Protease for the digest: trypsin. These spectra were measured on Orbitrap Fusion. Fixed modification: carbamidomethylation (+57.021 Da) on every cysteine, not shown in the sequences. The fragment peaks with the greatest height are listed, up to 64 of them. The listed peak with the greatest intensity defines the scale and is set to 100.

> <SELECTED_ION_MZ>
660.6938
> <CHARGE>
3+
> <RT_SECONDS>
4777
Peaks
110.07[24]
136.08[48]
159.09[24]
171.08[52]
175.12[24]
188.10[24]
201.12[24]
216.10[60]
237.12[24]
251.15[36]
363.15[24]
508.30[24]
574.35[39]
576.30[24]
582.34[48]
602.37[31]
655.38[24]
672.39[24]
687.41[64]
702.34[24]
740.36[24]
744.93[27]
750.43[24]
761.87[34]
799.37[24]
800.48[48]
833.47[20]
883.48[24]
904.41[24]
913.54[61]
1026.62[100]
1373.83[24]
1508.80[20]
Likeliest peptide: NTYLDPLHLLQAELLAR
Match probability: 99%
Elemental formula: C90H146N24O26
Matched intensity: 59%
Bond coverage: 10 of 16
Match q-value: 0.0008
Order not shown by the fragments: N1-T2, Y3-L4, P6-L7, A12-E13, L14-A16
Explained peaks:
110.07 imm. H
136.08 imm. Y
175.12 y1+
188.10 a2+
216.10 b2+
251.15 internal LH
582.34 y10++
655.38 y6-NH3+
672.39 y6+
687.41 y12++
744.93 y13++
800.48 y7+
913.54 y8+
1026.62 y9+
1373.83 y12+
1508.80 b13+